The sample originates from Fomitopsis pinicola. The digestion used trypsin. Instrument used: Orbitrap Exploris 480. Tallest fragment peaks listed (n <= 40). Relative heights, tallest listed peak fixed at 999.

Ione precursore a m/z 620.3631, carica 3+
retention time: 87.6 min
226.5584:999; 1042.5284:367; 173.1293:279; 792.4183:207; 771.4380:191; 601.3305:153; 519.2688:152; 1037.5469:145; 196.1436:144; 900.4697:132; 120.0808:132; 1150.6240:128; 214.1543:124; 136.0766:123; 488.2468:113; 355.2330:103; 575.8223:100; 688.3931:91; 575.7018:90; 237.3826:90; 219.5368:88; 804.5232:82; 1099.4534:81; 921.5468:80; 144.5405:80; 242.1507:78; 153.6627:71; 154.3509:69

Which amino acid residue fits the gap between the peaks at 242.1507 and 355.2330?
gap=113.0823; residue=leucine or isoleucine (L/I); residue mass=113.0841

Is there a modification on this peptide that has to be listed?
No reportable modification.

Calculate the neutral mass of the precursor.
The value is 1858.067 Da, the product of (m/z − 1.00728) and 3.

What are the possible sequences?
QILLQILHEAVIESPR
Conf.: 99%

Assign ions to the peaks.
214.1543 a2; 242.1507 b2; 355.2330 b3; 488.2468 y4; 519.2688 y9++; 575.8223 y10++; 601.3305 y5; 771.4380 y7; 804.5232 b7-H2O; 900.4697 y8; 1037.5469 y9; 1150.6240 y10